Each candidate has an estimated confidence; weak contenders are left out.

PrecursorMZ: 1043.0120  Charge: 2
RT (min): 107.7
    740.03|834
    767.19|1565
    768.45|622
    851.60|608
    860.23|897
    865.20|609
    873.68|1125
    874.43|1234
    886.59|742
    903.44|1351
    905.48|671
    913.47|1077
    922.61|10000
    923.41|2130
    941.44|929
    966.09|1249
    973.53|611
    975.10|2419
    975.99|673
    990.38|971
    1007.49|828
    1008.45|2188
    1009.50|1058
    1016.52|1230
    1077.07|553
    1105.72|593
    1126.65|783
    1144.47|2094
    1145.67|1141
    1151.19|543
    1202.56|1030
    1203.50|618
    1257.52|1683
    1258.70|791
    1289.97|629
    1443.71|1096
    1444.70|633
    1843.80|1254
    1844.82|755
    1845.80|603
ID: YSDFEWLK(+8.01)NELER(+10.01)DSK(+8.01) (0.99)
Precursor error: +1.6 ppm | Explained intensity: 56% | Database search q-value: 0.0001 | Source protein: Sorting nexin-12 (SNX12, Q9UMY4) | Position in protein: 72-87 | Residues whose order the peaks leave open: Y1-E5, N9-D14
Peak assignments:
y13-H2O++: 851.60
a7+ or b14-H2O++: 913.47
b14++: 922.61
b7+: 941.44
b15++: 966.09
y8-H2O+: 990.38
y8+: 1008.45
y8+ isotope: 1009.50
y9-H2O+: 1126.65
y9+: 1144.47
y9+ isotope: 1145.67
y10+: 1257.52
y10+ isotope: 1258.70
y11+: 1443.71
y11+ isotope: 1444.70
b14+: 1843.80
b14+ isotope: 1844.82

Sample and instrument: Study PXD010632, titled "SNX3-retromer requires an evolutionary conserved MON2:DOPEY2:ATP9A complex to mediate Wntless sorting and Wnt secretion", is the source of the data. The sample material stems from Homo sapiens. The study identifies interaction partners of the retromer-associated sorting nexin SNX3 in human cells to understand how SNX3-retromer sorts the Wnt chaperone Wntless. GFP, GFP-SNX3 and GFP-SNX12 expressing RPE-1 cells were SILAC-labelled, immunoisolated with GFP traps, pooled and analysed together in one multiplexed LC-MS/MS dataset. Protein cleavage by trypsin. Note that the data were acquired on LTQ Orbitrap Velos with CID fragmentation. Fragment masses are of low resolution, good to about 0.5 m/z.